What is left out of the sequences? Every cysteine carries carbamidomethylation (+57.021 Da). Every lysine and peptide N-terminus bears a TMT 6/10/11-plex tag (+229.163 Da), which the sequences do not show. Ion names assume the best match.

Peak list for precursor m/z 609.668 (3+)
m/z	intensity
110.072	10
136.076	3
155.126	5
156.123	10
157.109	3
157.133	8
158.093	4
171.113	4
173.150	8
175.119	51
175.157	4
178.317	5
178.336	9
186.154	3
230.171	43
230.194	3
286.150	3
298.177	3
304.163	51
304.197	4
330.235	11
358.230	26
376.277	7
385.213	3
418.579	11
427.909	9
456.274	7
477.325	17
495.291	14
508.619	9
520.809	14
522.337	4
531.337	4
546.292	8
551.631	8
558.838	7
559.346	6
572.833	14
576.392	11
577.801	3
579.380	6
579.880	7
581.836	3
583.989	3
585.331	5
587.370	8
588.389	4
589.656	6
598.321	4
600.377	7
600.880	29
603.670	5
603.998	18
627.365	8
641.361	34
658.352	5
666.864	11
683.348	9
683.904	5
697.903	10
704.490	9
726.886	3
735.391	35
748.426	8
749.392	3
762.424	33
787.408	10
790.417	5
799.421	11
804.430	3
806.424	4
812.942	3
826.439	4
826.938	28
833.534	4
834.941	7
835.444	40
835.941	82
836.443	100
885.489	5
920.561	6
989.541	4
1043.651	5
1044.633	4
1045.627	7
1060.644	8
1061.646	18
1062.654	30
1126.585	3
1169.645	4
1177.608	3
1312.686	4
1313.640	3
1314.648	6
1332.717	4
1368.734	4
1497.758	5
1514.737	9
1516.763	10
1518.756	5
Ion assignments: 110.07 -> imm. H; 136.08 -> imm. Y; 157.11 -> y1-H2O+; 158.09 -> y1-NH3+; 175.12 -> y1+; 230.17 -> whole tag; 286.15 -> y2-H2O+; 304.16 -> y2+; 330.24 -> a1+; 358.23 -> b1+; 495.29 -> b2+; 520.81 -> y6++; 546.29 -> y4+; 572.83 -> b5++; 585.33 -> y7++; 603.67 -> precursor-H2O+++; 604.00 -> precursor-NH3+++; 641.36 -> b6++; 658.35 -> b3+; 666.86 -> y8++; 683.35 -> y5+; 697.90 -> b7++; 726.89 -> y9-NH3++; 735.39 -> y9++; 762.42 -> b8++; 826.94 -> b9++; 1169.65 -> y7+; 1332.72 -> y8+
Putative peptide: QHYEKHLEER 99%
Elemental formula: C75[13C]8H129N21[15N]2O23
Monoisotopic mass: 1825.9841 Da
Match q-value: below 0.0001
Stretches of unproven order: none

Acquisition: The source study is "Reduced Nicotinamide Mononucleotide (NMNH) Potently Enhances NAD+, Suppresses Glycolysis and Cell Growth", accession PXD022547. The sample was prepared from Homo sapiens. Conditions of this sample: material: cultured cells. The protein sample was treated with trypsin for digestion. Instrument used: Orbitrap Fusion Lumos. Fragmentation used: HCD.